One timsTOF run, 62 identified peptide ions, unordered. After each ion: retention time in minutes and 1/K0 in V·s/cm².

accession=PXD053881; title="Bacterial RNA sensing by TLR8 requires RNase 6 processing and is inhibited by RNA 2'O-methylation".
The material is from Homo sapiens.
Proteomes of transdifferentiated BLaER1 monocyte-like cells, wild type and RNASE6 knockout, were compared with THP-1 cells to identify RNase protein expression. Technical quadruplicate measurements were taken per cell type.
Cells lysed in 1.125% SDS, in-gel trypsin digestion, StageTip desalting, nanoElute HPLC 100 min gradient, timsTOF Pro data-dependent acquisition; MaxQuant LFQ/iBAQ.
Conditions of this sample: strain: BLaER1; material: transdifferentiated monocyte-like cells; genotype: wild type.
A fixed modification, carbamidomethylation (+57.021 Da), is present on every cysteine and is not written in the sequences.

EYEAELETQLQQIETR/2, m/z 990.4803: 73.5 min, 1/K0 1.218
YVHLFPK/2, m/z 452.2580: 27.2 min, 1/K0 0.854
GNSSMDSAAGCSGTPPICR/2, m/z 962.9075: 28.7 min, 1/K0 1.100
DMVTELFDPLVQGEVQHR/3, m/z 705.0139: 87.5 min, 1/K0 0.879
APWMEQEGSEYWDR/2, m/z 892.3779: 64.7 min, 1/K0 1.082
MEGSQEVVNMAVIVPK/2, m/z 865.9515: 70.9 min, 1/K0 1.110
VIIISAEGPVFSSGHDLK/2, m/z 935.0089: 66.9 min, 1/K0 1.189
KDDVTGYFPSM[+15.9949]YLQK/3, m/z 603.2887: 60.6 min, 1/K0 0.784
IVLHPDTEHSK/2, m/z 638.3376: 8.0 min, 1/K0 0.938
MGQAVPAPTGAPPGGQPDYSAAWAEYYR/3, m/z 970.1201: 74.5 min, 1/K0 0.987
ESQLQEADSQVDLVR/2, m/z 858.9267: 50.5 min, 1/K0 1.063
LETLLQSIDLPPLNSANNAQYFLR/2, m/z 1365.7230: 91.7 min, 1/K0 1.396
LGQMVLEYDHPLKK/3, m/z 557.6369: 42.0 min, 1/K0 0.824
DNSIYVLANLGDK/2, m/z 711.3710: 73.5 min, 1/K0 0.997
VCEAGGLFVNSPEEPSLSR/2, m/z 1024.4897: 65.0 min, 1/K0 1.175
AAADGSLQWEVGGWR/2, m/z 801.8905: 69.4 min, 1/K0 1.009
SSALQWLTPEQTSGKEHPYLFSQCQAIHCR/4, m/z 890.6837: 68.4 min, 1/K0 1.024
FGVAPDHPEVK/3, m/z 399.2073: 22.3 min, 1/K0 0.739
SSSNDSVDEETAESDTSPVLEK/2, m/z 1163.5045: 39.0 min, 1/K0 1.215
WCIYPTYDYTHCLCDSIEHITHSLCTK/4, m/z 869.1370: 86.8 min, 1/K0 0.996
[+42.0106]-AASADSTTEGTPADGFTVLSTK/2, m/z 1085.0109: 62.9 min, 1/K0 1.205
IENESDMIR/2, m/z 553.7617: 21.4 min, 1/K0 0.860
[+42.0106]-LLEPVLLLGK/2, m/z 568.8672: 92.0 min, 1/K0 0.912
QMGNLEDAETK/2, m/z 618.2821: 18.0 min, 1/K0 0.900
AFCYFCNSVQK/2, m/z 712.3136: 46.0 min, 1/K0 0.977
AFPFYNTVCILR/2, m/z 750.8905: 82.9 min, 1/K0 1.039
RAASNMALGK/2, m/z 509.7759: 7.1 min, 1/K0 0.836
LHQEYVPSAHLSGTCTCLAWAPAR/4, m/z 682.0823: 59.2 min, 1/K0 0.895
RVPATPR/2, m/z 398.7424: 4.2 min, 1/K0 0.747
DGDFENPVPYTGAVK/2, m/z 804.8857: 57.2 min, 1/K0 1.028
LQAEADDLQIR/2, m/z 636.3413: 39.8 min, 1/K0 0.927
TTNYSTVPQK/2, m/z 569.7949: 10.3 min, 1/K0 0.890
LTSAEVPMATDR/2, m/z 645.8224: 32.6 min, 1/K0 0.935
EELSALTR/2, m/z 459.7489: 19.9 min, 1/K0 0.800
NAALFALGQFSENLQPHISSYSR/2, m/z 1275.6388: 83.9 min, 1/K0 1.427
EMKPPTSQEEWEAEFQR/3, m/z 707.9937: 57.8 min, 1/K0 0.877
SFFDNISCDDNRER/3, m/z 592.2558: 45.2 min, 1/K0 0.843
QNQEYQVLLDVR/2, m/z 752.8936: 64.0 min, 1/K0 1.026
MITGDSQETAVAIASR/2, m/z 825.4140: 44.3 min, 1/K0 1.053
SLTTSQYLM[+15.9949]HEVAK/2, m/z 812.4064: 34.0 min, 1/K0 1.084
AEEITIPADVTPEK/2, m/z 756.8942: 54.6 min, 1/K0 0.999
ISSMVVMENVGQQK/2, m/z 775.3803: 48.3 min, 1/K0 1.018
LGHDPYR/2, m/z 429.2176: 6.6 min, 1/K0 0.763
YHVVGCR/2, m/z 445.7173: 7.1 min, 1/K0 0.775
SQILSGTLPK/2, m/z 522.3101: 41.5 min, 1/K0 0.862
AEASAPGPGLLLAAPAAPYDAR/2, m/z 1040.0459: 74.9 min, 1/K0 1.207
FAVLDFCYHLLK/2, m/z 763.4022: 80.3 min, 1/K0 1.087
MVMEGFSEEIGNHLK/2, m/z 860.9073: 64.9 min, 1/K0 1.137
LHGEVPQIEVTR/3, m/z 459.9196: 34.9 min, 1/K0 0.746
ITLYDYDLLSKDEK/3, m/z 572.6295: 66.5 min, 1/K0 0.849
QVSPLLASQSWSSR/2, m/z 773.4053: 57.4 min, 1/K0 1.022
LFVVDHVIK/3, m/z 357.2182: 48.8 min, 1/K0 0.730
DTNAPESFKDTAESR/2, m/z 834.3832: 21.1 min, 1/K0 1.039
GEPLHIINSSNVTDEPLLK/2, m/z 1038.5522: 66.3 min, 1/K0 1.205
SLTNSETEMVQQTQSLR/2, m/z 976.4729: 52.8 min, 1/K0 1.136
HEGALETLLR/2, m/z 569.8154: 42.3 min, 1/K0 0.862
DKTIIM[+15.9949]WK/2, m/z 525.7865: 32.9 min, 1/K0 0.871
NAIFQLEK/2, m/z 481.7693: 44.8 min, 1/K0 0.834
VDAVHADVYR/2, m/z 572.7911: 17.4 min, 1/K0 0.918
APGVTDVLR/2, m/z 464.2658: 36.6 min, 1/K0 0.815
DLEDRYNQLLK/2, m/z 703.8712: 50.9 min, 1/K0 1.006
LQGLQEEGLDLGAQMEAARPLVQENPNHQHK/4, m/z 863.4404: 68.7 min, 1/K0 1.046